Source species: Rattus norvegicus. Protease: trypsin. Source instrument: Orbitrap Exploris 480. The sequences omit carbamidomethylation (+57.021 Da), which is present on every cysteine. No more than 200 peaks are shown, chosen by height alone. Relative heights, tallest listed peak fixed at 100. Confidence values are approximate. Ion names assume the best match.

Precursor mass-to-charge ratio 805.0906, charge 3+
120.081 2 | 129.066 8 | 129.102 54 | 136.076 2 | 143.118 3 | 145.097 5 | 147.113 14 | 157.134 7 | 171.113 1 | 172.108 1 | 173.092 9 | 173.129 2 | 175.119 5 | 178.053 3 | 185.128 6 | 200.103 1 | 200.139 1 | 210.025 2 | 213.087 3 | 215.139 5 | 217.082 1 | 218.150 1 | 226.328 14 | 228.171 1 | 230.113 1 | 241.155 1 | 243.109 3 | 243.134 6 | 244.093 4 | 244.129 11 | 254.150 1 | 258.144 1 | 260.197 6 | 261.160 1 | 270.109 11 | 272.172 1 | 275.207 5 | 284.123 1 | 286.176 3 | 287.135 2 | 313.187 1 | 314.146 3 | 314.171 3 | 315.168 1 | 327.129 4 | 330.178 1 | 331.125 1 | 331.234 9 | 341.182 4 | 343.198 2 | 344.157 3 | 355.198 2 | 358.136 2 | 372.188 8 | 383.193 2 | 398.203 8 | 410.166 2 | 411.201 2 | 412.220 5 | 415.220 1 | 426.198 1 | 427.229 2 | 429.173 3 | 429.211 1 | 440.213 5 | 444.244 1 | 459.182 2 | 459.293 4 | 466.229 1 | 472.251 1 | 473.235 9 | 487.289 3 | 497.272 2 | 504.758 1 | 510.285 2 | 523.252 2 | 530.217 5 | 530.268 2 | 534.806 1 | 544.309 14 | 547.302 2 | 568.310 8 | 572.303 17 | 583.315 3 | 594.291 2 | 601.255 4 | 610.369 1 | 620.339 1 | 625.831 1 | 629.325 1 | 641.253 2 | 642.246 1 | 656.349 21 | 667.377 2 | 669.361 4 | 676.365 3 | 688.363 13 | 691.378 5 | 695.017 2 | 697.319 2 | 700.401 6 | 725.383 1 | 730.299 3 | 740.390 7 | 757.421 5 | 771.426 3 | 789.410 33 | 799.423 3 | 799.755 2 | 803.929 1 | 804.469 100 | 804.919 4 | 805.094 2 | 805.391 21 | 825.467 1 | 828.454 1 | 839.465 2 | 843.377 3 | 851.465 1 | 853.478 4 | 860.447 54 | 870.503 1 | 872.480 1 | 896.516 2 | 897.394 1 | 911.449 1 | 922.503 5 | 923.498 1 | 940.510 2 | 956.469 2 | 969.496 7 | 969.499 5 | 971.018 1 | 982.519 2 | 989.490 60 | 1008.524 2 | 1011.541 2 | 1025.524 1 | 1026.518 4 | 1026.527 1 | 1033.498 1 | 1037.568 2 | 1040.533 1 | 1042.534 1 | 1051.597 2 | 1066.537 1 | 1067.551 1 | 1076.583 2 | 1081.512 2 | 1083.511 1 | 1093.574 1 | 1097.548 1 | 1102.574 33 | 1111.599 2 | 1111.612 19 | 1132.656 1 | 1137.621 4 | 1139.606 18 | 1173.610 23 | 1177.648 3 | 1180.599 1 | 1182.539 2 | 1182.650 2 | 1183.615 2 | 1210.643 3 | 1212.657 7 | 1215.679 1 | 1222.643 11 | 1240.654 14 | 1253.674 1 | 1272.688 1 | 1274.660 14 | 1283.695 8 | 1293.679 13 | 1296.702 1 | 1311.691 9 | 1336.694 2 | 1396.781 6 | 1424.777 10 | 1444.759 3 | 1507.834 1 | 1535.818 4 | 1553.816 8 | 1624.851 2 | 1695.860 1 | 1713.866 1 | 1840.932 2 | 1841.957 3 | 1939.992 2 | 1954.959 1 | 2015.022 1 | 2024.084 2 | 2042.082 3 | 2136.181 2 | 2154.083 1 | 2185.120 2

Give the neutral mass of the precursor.
By the relation M = (m/z − 1.00728) × 3, M is 2412.250 Da.

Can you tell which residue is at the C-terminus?
Lysine, i.e. K.

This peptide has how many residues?
24 residues in total.

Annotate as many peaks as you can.
129.066 b2, 129.102 y1-H2O, 143.118 int(GL-CO), 145.097 int(TA-CO), 147.113 y1, 157.134 int(AL-CO), 171.113 int(GL), 172.108 int(QA-CO), 173.092 int(TA), 185.128 int(AL), 200.103 int(QA), 213.087 int(PD), 215.139 int(LT), 217.082 int(TD), 228.171 int(VK), 243.109 int(NQ), 243.134 int(LE), 244.093 b3, 244.129 int(DK), 260.197 y2, 270.109 int(GPD), 286.176 int(LTA), 313.187 int(QAI), 314.146 int(NQA), 314.171 int(ALE), 315.168 int(ADK), 327.129 int(GPDG), 331.125 int(TDN), 331.234 y3, 343.198 int(GLTA), 358.136 int(DNQ), 372.188 b4, 383.193 int(PDGL), 398.203 int(KGPD), 415.220 int(TALE), 427.229 int(NQAI), 429.173 int(DNQA), 444.244 int(DKTV), 459.182 int(TDNQ), 459.293 y4, 473.235 b5, 504.758 b11-H2O++, 544.309 a6, 572.303 b6, 629.325 y12-NH3++, 656.349 b14++, 688.363 y6, 700.401 b7, 740.390 b8-NH3, 757.421 b8, 789.410 y7, 805.094 parent+++, 860.447 y8, 969.499 b10, 971.018 y19++, 989.490 y9, 1026.518 b11, 1033.498 b21-NH3++, 1076.583 y21-H2O++, 1102.574 y10, 1111.612 a12, 1139.606 b12, 1173.610 y11, 1212.657 a13, 1222.643 b13-H2O, 1240.654 b13, 1274.660 y12, 1283.695 a14, 1293.679 b14-H2O, 1311.691 b14, 1396.781 a15, 1424.777 b15, 1444.759 y14, 1535.818 b16-H2O, 1553.816 b16, 1624.851 b17, 1695.860 y17-H2O, 1713.866 y17, 1840.932 b19, 1841.957 y18, 1954.959 b20, 2042.082 y20, 2154.083 b22

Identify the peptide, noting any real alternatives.
GADKTVKGPDGLTALEATDNQAIK
Certainty: 99%

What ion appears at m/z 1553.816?
Peak m/z 1553.816 -> b16: the first 16 residues (GADKTVKGPDGLTALE), charge 1+.

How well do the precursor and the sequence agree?
Calculation gives m/z 805.0905, hence an error of +0.1 ppm.

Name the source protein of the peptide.
Myotrophin (Mtpn, P62775), residues 91 to 114.